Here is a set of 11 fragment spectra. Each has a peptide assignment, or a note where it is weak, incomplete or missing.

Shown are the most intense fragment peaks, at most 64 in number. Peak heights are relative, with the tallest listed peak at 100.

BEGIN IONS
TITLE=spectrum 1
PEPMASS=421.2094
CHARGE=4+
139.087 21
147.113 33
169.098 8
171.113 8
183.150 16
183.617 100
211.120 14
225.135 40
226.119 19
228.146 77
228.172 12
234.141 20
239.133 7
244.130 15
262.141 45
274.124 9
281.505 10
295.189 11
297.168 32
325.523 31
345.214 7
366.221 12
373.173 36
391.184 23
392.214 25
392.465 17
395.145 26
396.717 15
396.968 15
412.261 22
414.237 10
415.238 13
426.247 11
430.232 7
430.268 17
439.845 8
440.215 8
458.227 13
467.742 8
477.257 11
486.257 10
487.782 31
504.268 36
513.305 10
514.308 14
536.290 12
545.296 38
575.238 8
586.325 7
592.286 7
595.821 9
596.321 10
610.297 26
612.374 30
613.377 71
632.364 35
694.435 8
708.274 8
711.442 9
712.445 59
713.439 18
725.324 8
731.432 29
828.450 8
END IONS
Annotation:
mz,ion
147.113,y1+
262.141,y2+
391.184,y3+
504.268,y4+
632.364,y5+
731.432,y6+
366.221,y6++
430.268,y7++
487.782,y8++
325.523,y8+++
545.296,y9++
595.821,y10++
228.146,b2+
395.145,b3+
708.274,b6+
244.130,y2-H2O+
373.173,y3-H2O+
486.257,y4-H2O+
536.290,y9-H2O++
211.120,b2-NH3+
297.168,b3-H3PO4+
575.238,b5-H2O+
610.297,b6-H3PO4+
725.324,b7-H3PO4+
396.717,p-H3PO4++++
228.172,KV internal
458.227,DDKV internal
396.968,p-H3PO4++++ iso1
596.321,y10++ iso1
Assignment: ARS[Phospho]PTDDKVKIEDK
P(correct): 0.99
Alternative assignments: -
PTMs: phosphorylation on S3 | Precursor error: +0.1 ppm | Share of listed intensity explained: 51% | Residues the ladder does not order: A1-R2

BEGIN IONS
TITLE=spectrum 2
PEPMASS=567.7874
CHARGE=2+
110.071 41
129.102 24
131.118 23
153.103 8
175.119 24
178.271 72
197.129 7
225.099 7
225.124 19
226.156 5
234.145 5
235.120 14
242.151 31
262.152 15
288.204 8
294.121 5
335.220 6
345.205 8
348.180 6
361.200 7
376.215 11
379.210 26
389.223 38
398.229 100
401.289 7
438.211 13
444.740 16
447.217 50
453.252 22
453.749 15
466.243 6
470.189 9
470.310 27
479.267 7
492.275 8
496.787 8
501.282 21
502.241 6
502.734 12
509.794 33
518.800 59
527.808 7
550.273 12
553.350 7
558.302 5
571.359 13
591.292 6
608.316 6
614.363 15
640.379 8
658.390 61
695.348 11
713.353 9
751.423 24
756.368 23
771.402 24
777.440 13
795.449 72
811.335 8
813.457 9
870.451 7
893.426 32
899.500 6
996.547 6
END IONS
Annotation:
mz,ion
175.119,y1+
288.204,y2+
401.289,y3+
756.368,y6+
893.426,y7+
447.217,y7++
242.151,b2+
379.210,b3+
466.243,b4+
470.310,y4-H3PO4+
550.273,y4-H2O+
571.359,y5-H3PO4+
658.390,y6-H3PO4+
795.449,y7-H3PO4+
398.229,y7-H3PO4++
438.211,y7-H2O++
502.241,y8-H2O++
502.734,y8-NH3++
225.124,b2-NH3+
361.200,b3-H2O+
518.800,p-H3PO4++
225.099,HS internal
110.071,immonium H
Assignment: LQHSTS[Phospho]ILR
P(correct): 0.95
Alternative assignments: LQHST[Phospho]SILR (prob. 0.05)
PTMs: phosphorylation on S6 | Precursor error: +0.7 ppm | Share of listed intensity explained: 54% | Residues the ladder does not order: L1-Q2, T5-S6

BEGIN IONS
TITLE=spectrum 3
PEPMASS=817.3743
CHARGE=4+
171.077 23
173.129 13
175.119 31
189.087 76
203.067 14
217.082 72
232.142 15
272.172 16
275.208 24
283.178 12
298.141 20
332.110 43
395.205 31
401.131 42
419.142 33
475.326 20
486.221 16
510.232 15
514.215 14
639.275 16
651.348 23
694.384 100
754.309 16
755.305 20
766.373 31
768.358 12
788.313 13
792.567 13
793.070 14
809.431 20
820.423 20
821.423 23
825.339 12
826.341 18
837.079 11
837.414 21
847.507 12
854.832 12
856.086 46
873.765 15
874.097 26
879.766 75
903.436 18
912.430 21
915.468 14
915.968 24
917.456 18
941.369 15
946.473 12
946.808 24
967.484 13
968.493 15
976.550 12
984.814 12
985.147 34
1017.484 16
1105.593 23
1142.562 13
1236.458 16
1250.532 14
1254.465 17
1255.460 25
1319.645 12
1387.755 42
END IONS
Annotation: none
Assignment: unknown

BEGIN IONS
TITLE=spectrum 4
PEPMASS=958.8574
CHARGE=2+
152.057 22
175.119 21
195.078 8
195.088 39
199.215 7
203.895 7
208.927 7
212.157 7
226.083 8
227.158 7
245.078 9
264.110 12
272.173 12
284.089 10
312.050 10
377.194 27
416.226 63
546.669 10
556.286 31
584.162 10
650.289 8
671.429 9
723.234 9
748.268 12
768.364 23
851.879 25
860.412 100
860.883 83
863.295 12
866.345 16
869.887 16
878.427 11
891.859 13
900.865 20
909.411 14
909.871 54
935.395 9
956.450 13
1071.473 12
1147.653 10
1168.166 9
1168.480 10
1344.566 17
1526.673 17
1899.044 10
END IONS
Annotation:
mz,ion
175.119,y1+
416.226,y4+
866.345,y8+
195.088,b2+
748.268,b7+
863.295,b8+
556.286,y6-H3PO4+
768.364,y8-H3PO4+
956.450,y10-H3PO4+
1071.473,y11-H3PO4+
1344.566,y14-H3PO4+
264.110,b3-H3PO4+
377.194,b4-H3PO4+
650.289,b7-H3PO4+
909.871,p-H3PO4++
Assignment: HGS[Phospho]LSADDSTPDAS[Phospho]PGSR
P(correct): 0.85
Alternative assignments: HGSLS[Phospho]ADDSTPDAS[Phospho]PGSR (prob. 0.10)
PTMs: phosphorylation on S3 and phosphorylation on S14 | Precursor error: +0.8 ppm | Share of listed intensity explained: 42% | Residues the ladder does not order: H1-G2, S3-D7, S9-T10, P11-S14, P15-S17

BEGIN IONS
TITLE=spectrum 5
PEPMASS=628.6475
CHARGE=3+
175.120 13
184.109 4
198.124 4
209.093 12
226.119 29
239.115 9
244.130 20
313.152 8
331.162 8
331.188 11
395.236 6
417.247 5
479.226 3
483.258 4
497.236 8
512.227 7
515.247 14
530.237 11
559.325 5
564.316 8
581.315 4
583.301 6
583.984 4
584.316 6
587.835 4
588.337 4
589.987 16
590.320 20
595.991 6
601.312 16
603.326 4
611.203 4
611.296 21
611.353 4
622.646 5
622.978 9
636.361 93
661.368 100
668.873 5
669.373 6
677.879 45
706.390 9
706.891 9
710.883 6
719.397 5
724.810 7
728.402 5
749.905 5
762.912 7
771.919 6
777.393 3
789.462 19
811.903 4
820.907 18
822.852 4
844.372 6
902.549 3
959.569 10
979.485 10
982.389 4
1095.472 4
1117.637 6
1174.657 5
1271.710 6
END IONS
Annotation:
mz,ion
175.120,y1+
417.247,y3+
564.316,y4+
661.368,y5+
331.188,y5++
789.462,y6+
395.236,y6++
902.549,y7+
959.569,y8+
1117.637,y10+
559.325,y10++
1174.657,y11+
587.835,y11++
1271.710,y12+
636.361,y12++
777.393,y14++
820.907,y15++
244.130,b2+
331.162,b3+
982.389,b10+
1095.472,b11+
677.879,y13-H3PO4++
728.402,y14-H3PO4++
771.919,y15-H3PO4++
811.903,y15-H2O++
226.119,b2-H2O+
313.152,b3-H2O+
515.247,b5-H3PO4+
595.991,p-H3PO4+++
622.646,p-H2O+++
622.978,p-NH3+++
483.258,PGGTGI internal
588.337,y11++ iso1
Assignment: DKSTT[Phospho]PGGTGIKPFLER
P(correct): 0.95
Alternative assignments: -
PTMs: phosphorylation on T5 | Precursor error: +0.9 ppm | Share of listed intensity explained: 67% | Residues the ladder does not order: D1-K2, T4-T5, G8-T9, L15-E16

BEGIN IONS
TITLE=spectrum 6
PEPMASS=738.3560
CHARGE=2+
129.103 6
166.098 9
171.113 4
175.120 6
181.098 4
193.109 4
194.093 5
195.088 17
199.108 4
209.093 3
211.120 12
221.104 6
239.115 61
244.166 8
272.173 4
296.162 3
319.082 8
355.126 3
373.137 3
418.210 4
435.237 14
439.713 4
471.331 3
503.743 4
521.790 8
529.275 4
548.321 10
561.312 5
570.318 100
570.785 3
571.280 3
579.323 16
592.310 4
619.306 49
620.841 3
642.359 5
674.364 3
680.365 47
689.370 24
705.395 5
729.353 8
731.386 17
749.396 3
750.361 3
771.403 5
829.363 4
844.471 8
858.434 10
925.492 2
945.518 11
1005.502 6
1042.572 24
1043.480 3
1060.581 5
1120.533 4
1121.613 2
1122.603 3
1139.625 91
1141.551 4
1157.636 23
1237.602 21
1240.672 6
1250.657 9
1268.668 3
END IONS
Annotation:
mz,ion
175.120,y1+
435.237,y3+
548.321,y4+
829.363,y7+
1237.602,y11+
619.306,y11++
239.115,b2+
418.210,y3-NH3+
674.364,y6-H3PO4+
731.386,y7-H3PO4+
844.471,y8-H3PO4+
945.518,y9-H3PO4+
1042.572,y10-H3PO4+
521.790,y10-H3PO4++
1139.625,y11-H3PO4+
570.318,y11-H3PO4++
1240.672,y12-H3PO4+
620.841,y12-H3PO4++
221.104,b2-H2O+
1120.533,b11-H2O+
211.120,a2+
689.370,p-H3PO4++
729.353,p-H2O++
171.113,IG internal
181.098,TP-H2O internal
199.108,TP internal
296.162,TPP internal
Assignment: HTPPTIGGS[Phospho]LPYR
P(correct): 0.99
Alternative assignments: -
PTMs: phosphorylation on S9 | Precursor error: +0.3 ppm | Share of listed intensity explained: 67% | Residues the ladder does not order: H1-T2, P3-I6, G7-S9, P11-Y12

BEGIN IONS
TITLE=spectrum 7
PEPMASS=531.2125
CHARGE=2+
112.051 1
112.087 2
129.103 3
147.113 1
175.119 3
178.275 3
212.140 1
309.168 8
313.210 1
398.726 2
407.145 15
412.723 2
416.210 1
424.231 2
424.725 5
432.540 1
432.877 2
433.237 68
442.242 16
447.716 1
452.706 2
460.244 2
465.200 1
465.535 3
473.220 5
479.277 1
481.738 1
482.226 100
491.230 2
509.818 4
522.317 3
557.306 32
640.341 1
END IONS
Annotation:
mz,ion
175.119,y1+
460.244,y4+
557.306,y5+
447.716,y7++
442.242,y4-H2O+
640.341,y6-H3PO4+
398.726,y7-H3PO4++
407.145,b3-H3PO4+
482.226,p-H3PO4++
112.087,immonium R-NH3
Assignment: S[Phospho]RT[Phospho]PPTSR
P(correct): 0.98
Alternative assignments: -
PTMs: phosphorylation on S1 and phosphorylation on T3 | Precursor error: +0.1 ppm | Share of listed intensity explained: 59% | Residues the ladder does not order: R2-T3, P5-S7

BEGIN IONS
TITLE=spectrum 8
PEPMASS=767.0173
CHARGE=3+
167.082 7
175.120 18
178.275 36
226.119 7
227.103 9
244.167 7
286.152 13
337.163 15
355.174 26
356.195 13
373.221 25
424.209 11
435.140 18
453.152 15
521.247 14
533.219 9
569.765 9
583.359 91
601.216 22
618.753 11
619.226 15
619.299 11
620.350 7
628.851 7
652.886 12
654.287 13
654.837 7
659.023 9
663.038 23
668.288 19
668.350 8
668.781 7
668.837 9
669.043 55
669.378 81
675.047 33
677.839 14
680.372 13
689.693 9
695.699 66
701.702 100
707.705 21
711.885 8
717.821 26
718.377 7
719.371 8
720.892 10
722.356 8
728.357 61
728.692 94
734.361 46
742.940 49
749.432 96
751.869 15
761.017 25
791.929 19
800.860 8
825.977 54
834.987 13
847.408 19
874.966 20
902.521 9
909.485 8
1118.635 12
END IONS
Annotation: none
Assignment: no reliable match

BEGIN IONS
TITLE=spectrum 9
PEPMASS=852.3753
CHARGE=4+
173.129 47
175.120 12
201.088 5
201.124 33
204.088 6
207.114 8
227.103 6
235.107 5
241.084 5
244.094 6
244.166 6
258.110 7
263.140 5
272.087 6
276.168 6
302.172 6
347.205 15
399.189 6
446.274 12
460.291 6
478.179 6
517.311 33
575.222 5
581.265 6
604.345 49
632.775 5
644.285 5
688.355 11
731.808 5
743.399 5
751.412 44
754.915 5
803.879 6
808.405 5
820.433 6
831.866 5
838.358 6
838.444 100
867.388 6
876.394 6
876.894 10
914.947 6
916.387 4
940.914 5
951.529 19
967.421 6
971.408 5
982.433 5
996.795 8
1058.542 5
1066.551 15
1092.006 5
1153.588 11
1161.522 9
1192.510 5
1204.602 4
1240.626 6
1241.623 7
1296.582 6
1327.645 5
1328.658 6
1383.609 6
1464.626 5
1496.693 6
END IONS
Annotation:
mz,ion
175.120,y1+
276.168,y2+
347.205,y3+
460.291,y4+
517.311,y5+
604.345,y6+
751.412,y7+
838.444,y8+
951.529,y9+
1066.551,y10+
1153.588,y11+
1240.626,y12+
1327.645,y13+
201.124,b2+
302.172,b3+
1383.609,b13+
1496.693,b14+
820.433,y8-H2O+
399.189,b4-H2O+
876.394,b17-H3PO4++
940.914,b18-H3PO4++
173.129,a2+
201.088,EA internal
207.114,SF-CO internal
235.107,SF internal
258.110,QE internal
876.894,b17-H3PO4++ iso1
1241.623,y12+ iso1
1328.658,y13+ iso1
Assignment: SLTDPSQESHTEAIS[Phospho]DAETSSSDISFSGIATR
P(correct): 0.70
Alternative assignments: SLTDPSQES[Phospho]HTEAISDAETSSSDISFSGIATR (prob. 0.10); SLTDPS[Phospho]QESHTEAISDAETSSSDISFSGIATR (prob. 0.05)

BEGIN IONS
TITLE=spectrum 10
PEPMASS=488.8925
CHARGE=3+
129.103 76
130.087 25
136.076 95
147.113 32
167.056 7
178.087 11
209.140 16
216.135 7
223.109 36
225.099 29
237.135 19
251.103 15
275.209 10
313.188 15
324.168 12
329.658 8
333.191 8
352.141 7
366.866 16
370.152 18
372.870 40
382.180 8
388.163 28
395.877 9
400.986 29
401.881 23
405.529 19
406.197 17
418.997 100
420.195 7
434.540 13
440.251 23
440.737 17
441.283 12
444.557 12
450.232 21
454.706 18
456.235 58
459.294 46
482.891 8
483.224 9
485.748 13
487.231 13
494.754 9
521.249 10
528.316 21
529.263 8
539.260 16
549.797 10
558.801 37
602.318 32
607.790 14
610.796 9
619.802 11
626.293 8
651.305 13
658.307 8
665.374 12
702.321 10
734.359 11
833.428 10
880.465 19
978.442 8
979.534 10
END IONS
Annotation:
mz,ion
147.113,y1+
275.209,y2+
459.294,y4+
626.293,y5+
382.180,y6++
978.442,y8+
539.260,y9++
607.790,y10++
405.529,y10+++
651.305,y11++
434.540,y11+++
251.103,b2+
388.163,b3+
487.231,b4+
702.321,b6+
420.195,b7++
129.103,y1-H2O+
130.087,y1-NH3+
441.283,y4-H2O+
528.316,y5-H3PO4+
665.374,y6-H3PO4+
333.191,y6-H3PO4++
880.465,y8-H3PO4+
440.737,y8-H3PO4++
979.534,y9-H3PO4+
558.801,y10-H3PO4++
602.318,y11-H3PO4++
370.152,b3-H2O+
454.706,b8-H3PO4++
610.796,b11-H3PO4++
223.109,a2+
456.235,p-H3PO4+++
482.891,p-H2O+++
483.224,p-NH3+++
209.140,HV-CO internal
216.135,SK internal
225.099,SH internal
237.135,HV internal
313.188,PSK internal
324.168,SHV internal
136.076,immonium Y
Assignment: YSHVSQHS[Phospho]PSKK
P(correct): 0.95
Alternative assignments: -
PTMs: phosphorylation on S8 | Precursor error: -0.1 ppm | Share of listed intensity explained: 68% | Residues the ladder does not order: S5-Q6, P9-S10

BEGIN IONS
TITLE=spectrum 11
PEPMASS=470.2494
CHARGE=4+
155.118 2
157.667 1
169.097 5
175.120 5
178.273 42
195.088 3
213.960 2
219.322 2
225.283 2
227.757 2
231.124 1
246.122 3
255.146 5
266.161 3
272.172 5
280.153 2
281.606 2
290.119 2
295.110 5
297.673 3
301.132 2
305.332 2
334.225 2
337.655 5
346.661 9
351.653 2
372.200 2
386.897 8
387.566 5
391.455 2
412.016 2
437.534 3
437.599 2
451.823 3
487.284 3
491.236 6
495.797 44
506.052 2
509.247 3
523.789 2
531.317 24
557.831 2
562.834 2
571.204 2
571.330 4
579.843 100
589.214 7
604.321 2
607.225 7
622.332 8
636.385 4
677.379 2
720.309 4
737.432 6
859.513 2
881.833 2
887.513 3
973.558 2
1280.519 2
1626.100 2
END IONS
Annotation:
mz,ion
175.120,y1+
272.172,y2+
737.432,y7+
495.797,y9++
531.317,y10++
579.843,y11++
386.897,y11+++
636.385,y12++
266.161,b2+
607.225,b5+
720.309,b6+
255.146,y2-NH3+
973.558,y9-NH3+
487.284,y9-NH3++
571.330,y11-NH3++
509.247,b5-H3PO4+
589.214,b5-H2O+
295.110,b5-H2O++
622.332,b6-H3PO4+
351.653,b6-H2O++
169.097,PA internal
Assignment: KHS[Phospho]SSLPAPRPTGPLPR
P(correct): 0.60
Alternative assignments: KHSSS[Phospho]LPAPRPTGPLPR (prob. 0.20); KHSS[Phospho]SLPAPRPTGPLPR (prob. 0.20)

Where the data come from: The study covers Saccharomyces cerevisiae and Homo sapiens. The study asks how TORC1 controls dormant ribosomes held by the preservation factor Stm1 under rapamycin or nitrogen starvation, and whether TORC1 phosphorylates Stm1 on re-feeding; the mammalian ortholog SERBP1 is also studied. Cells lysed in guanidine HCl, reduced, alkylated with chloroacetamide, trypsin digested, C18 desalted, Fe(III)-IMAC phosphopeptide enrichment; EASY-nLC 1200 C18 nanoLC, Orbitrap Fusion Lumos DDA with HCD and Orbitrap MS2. Instrument of acquisition: Orbitrap Fusion Lumos.